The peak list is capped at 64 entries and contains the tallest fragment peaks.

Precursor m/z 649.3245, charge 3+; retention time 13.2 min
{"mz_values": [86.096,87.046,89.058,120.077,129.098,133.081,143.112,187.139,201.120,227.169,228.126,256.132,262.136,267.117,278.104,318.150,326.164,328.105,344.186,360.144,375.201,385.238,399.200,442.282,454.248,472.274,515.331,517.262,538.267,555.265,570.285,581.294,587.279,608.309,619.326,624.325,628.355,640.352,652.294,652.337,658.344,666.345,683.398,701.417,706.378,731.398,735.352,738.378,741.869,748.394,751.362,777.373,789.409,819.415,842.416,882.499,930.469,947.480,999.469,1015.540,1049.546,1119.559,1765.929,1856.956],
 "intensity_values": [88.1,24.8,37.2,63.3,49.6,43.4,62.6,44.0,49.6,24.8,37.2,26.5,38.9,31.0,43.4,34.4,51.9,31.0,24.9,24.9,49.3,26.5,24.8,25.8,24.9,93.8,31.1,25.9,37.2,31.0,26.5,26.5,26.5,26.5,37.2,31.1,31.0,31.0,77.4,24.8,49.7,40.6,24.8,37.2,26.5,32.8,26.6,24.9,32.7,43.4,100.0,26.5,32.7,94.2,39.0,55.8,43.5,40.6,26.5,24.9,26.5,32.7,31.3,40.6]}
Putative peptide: (+57.02)-LGFYNVFTQAEFPLDK
Posterior probability: 0.75
Close rivals: other - 0.25
Assigned peaks: 751.36 is b6, 819.42 is y7, 472.27 is y4, 86.10 is imm. L/I, 652.29 is b5, 120.08 is imm. F, 143.11 is a1, 326.16 is internal PLD, 129.10 is y1-H2O, 375.20 is b3, 930.47 is y8-NH3, 748.39 is y6, 947.48 is y8, 262.14 is y2, 228.13 is b2, 538.27 is b4, 619.33 is y5, 777.37 is y13-H2O++, 999.47 is b8, 454.25 is y4-H2O

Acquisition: Conditions of this sample: organism: Helicobacter pylori. Digestion protease: trypsin.